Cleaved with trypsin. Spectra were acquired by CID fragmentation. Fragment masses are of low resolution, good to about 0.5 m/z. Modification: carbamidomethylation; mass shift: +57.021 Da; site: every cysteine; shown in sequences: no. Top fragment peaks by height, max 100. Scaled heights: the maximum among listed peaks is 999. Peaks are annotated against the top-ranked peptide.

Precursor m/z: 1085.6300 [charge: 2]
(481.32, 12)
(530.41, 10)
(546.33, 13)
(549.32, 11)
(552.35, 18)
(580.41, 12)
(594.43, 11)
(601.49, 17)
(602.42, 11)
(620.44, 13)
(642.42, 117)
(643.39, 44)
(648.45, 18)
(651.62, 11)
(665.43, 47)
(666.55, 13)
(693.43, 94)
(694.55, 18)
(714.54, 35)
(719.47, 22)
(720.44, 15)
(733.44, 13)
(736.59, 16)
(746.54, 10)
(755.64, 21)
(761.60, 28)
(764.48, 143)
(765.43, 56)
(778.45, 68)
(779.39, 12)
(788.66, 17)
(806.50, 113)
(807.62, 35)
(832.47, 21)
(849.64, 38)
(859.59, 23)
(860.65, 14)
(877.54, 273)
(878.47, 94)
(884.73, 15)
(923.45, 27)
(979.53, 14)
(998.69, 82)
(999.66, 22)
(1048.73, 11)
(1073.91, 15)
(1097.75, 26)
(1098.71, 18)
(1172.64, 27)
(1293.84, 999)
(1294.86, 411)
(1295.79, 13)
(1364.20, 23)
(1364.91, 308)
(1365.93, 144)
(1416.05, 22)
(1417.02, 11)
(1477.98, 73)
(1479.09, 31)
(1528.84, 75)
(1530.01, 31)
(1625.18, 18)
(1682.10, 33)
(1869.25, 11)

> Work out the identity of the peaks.
642.42 = y6, 755.64 = y7 +L, 998.69 = y9 +NE, 1097.75 = y10 +V, 1293.84 = y12 +PV, 1364.91 = y13 +A, 1477.98 = y14 +L, 1682.10 = y16 +GF, 693.43 = b6, 806.50 = b7 +L, 877.54 = b8 +A, 1172.64 = b11 +PVV, 1416.05 = b13 +NE, 1528.84 = b14 +L, 832.47 = y16-H2O^2+, 859.59 = b8-H2O, 665.43 = a6, 778.45 = a7, 849.64 = a8, 643.39 = y6 isotope, 694.55 = b6 isotope, 807.62 = b7 isotope, 860.65 = b8-H2O isotope, 878.47 = b8 isotope, 999.66 = y9 isotope, 1098.71 = y10 isotope, 1294.86 = y12 isotope, 1365.93 = y13 isotope, 1417.02 = b13 isotope, 1479.09 = y14 isotope, 1530.01 = b14 isotope

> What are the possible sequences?
LVIYGFLAPVVNELPIEGVK - 0.99

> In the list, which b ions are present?
b6, b7, b8, b11, b13 and b14.